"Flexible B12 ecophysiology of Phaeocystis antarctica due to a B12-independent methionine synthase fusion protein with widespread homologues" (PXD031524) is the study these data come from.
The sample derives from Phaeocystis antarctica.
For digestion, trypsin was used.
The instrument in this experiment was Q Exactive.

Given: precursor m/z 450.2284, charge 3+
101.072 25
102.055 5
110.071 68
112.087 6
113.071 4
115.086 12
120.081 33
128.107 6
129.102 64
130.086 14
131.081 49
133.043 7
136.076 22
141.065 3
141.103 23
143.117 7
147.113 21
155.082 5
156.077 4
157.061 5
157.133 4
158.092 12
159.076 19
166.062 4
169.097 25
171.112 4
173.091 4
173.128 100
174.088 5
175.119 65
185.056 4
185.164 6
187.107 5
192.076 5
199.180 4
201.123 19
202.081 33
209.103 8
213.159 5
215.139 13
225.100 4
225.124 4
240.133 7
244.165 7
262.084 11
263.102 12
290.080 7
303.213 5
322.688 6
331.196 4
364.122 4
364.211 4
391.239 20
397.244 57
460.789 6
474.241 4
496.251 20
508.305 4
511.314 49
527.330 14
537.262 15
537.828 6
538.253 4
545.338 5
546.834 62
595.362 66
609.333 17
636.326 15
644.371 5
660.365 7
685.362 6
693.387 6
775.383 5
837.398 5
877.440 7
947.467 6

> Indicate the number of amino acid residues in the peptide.
The peptide has 12 residues.

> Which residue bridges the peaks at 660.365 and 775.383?
Between the peaks lies a gap of 115.018, matching aspartate (D), for which the residue mass is 115.027.

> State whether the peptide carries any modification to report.
No, nothing to report.

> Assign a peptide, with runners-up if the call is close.
1. TVSNATDDLEKR (very high)

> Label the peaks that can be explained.
175.12 y1 +R, 303.21 y2 +K, 545.34 y4 +LE, 660.37 y5 +D, 775.38 y6 +D, 947.47 y8 +AT, 474.24 y8++, 201.12 b2 +TV, 158.09 y1-NH3, 527.33 y4-H2O, 173.13 a2, 102.06 immonium E, 112.09 immonium R-NH3

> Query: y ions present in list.
y1, y2, y4, y5, y6 and y8.

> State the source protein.
Myosin motor domain-containing protein (PANT1444_LOCUS8416, A0A7S0HLT6), residues 113 to 124.

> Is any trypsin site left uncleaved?
Number missed: 1, directly after K11.

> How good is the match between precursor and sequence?
The error is +0.3 ppm relative to the theoretical m/z of 450.2283.